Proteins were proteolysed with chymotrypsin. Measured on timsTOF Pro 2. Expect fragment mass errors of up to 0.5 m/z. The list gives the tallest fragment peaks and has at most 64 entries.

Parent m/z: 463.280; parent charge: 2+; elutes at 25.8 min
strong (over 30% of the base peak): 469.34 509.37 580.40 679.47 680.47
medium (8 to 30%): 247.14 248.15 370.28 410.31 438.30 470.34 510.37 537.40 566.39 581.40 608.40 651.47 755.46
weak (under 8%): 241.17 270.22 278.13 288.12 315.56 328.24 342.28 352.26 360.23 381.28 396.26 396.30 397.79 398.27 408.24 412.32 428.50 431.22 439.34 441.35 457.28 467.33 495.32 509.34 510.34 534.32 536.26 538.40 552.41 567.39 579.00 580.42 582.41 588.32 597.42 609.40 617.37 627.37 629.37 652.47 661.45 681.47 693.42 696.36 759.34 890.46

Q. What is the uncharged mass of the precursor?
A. Subtract 1.00728 from the m/z and multiply the result by 2: 924.545 Da.

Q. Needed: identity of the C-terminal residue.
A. Methionine (M).

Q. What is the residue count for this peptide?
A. It contains 9 residues.

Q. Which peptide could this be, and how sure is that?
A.
1. VAKAVPLPM (99%)

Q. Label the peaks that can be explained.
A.
247.14 y2
352.26 b4-H2O
360.23 y3
370.28 b4
441.35 a5
457.28 y4
469.34 b5
470.34 b5 isotope
566.39 b6
567.39 b6 isotope
627.37 y6
651.47 a7
661.45 b7-H2O
679.47 b7
680.47 b7 isotope
755.46 y7

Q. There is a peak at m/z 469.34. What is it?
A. At m/z 469.34: b5, corresponding to the first 5 residues (VAKAV), charge 1+.